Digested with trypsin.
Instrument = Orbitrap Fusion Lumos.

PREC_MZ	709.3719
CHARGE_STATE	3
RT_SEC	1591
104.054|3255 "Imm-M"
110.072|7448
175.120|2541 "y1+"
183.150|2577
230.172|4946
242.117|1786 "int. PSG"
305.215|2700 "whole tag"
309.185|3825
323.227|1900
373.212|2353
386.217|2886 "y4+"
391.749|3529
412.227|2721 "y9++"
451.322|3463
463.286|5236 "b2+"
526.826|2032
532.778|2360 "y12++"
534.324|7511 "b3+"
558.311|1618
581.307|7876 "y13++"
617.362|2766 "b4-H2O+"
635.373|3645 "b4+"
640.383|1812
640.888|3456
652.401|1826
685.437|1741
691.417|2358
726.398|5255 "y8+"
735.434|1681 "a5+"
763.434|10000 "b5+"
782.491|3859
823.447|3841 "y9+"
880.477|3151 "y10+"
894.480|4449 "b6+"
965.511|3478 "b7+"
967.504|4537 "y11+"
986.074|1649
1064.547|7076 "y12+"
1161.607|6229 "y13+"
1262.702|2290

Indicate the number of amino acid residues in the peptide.
20 residues in total.

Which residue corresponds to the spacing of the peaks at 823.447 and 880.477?
Subtraction gives 57.030, which matches the residue mass of glycine (G) (57.021).

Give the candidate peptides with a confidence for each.
[+304.2071]-SAATQMAPPSGPPATAPGGR
Conf.: 99%

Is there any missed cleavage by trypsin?
Missed cleavages: none.